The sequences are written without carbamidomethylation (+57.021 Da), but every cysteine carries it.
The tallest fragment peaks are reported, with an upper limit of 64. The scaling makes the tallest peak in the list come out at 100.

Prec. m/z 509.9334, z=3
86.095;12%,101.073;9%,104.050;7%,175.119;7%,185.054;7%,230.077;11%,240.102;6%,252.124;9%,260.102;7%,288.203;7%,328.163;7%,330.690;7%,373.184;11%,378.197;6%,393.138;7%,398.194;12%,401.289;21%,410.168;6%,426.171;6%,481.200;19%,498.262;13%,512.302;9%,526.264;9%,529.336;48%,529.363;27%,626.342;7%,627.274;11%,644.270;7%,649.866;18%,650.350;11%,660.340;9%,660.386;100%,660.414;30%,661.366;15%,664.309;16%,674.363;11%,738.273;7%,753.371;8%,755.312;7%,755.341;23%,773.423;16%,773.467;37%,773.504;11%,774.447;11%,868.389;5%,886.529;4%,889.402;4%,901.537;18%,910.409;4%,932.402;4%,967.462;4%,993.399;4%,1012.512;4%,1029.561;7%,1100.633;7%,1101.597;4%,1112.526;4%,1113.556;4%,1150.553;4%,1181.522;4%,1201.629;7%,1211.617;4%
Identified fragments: 175.119 is y1 +R, 288.203 is y2 +L, 401.289 is y3 +L, 529.336 is y4 +Q, 660.386 is y5 +M, 773.467 is y6 +I, 901.537 is y7 +Q, 1100.633 is y9 +AQ, 649.866 is y11^2 +PT, 230.077 is b2 +DN, 627.274 is b6, 755.341 is b7 +Q, 410.168 is b4-H2O, 481.200 is b5-H2O, 328.163 is int. AQQ, 526.264 is int. PTAQQ, 86.095 is imm. L/I, 104.050 is imm. M
Peptide matches:
1. DNPTAQQIMQLLR: very high, 99%
Elemental formula: C64H110N20O21S | Theoretical neutral mass: 1526.7875 Da | Matched intensity: 50% | Bonds covered: 9 of 12 | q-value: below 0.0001 | Source protein: Golgin subfamily A member 2 (GOLGA2, Q08379) | Protein's organism: Homo sapiens | Precursor neutral mass: 1526.778 Da

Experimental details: Origin (species): Homo sapiens. Conditions of this sample: material: induced pluripotent stem cells; strain: 32R1-P32. Proteins were proteolysed with trypsin. Data acquired on TripleTOF 5600.